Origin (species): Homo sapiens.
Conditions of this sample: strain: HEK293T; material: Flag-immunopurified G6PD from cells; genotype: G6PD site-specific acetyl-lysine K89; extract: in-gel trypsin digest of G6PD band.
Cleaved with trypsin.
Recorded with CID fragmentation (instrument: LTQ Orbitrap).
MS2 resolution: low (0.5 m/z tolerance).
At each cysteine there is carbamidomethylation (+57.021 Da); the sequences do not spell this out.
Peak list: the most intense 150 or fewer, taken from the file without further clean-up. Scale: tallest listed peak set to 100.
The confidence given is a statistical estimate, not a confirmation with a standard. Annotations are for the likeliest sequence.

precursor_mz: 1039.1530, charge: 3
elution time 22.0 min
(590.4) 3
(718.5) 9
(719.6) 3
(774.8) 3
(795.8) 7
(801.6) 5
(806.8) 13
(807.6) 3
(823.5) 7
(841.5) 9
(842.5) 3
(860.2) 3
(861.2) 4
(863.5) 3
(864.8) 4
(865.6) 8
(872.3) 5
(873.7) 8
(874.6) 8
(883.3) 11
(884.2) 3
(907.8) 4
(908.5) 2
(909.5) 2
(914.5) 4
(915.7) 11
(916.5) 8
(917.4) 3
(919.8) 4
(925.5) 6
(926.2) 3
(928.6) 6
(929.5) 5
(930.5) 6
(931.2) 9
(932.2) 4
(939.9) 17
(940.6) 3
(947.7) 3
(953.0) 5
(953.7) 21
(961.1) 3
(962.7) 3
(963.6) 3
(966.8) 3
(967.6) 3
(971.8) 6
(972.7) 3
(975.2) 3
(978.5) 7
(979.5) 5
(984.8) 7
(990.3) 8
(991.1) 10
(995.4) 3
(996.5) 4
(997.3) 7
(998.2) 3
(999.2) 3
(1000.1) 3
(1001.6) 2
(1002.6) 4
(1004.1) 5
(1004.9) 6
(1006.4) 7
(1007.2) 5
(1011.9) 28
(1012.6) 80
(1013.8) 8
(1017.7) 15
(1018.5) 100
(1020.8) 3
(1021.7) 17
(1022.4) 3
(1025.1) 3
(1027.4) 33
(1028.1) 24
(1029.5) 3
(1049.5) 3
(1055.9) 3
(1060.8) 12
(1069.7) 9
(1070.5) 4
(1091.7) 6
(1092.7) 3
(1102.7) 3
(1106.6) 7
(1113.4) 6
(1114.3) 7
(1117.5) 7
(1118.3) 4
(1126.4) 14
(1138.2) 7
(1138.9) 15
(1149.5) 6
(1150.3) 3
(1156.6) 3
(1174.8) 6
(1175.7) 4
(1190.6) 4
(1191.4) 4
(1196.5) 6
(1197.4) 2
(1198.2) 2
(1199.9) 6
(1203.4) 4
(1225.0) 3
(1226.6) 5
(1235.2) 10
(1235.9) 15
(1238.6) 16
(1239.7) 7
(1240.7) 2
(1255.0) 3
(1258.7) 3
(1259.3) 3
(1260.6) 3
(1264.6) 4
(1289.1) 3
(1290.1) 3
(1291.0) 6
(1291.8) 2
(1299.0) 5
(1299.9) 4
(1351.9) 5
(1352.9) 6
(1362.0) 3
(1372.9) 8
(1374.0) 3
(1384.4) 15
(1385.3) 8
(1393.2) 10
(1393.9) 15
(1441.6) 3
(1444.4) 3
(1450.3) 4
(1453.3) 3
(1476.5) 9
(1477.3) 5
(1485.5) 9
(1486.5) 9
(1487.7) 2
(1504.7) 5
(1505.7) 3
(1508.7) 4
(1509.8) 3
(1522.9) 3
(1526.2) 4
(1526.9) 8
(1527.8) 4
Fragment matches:
* 718.5 = y8
* 978.5 = y10 +IM[Oxidation]
* 1091.7 = y11 +I
* 1238.6 = y12 +F
* 1235.2 = y23++
* 1372.9 = y25++ +FQ
* 915.7 = y25+++
* 883.3 = b15++
* 939.9 = b16++ +I
* 1012.6 = b17++ +F
* 1069.7 = b18++ +I
* 1126.4 = b19++ +I
* 1393.2 = b25++
* 1485.5 = b27++ +LA
* 719.6 = y8 isotope
* 979.5 = y10 isotope
* 1092.7 = y11 isotope
* 1239.7 = y12 isotope
Best match: EELFQGDAFHQSDTHIFIIM[Oxidation]GASGDLAK with a sodium ion in place of a proton (+21.982 Da); the site is not settled, fairly confident, 90%
Organism: Homo sapiens